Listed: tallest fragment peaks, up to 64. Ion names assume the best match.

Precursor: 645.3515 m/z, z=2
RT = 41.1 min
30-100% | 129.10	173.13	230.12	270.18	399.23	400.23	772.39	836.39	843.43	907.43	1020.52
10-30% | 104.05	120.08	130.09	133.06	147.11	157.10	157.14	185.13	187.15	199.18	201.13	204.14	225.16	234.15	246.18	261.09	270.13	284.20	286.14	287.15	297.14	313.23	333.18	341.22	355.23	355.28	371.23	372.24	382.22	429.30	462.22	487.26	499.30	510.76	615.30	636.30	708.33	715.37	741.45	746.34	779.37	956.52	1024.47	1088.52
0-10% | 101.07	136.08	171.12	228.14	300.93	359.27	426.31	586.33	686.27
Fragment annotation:
y1 147.11
y2 204.14
y3 333.18
y4 462.22
y6 708.33
y7 779.37
y8 836.39
y9 907.43
y10 1020.52
y10(2+) 510.76
b2 157.10
b3 270.18
y1-NH3 130.09
y7-CH4SO 715.37
y8-CH4SO 772.39
y9-CH4SO 843.43
y10-CH4SO 956.52
a2 129.10
GII internal 284.20
immonium M 104.05
Sequences that fit:
#1 VGIIAGAM(+15.99)VEEGK, confident, 99%
Calculated mass: 1288.6697 Da
Error: +14.5 ppm
Matched intensity: 45%
Bond coverage: 10 of 12

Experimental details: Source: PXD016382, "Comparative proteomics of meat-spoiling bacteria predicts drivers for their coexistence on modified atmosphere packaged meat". The sample was digested using trypsin. Acquisition details: instrument Q Exactive HF-X, fragmentation HCD.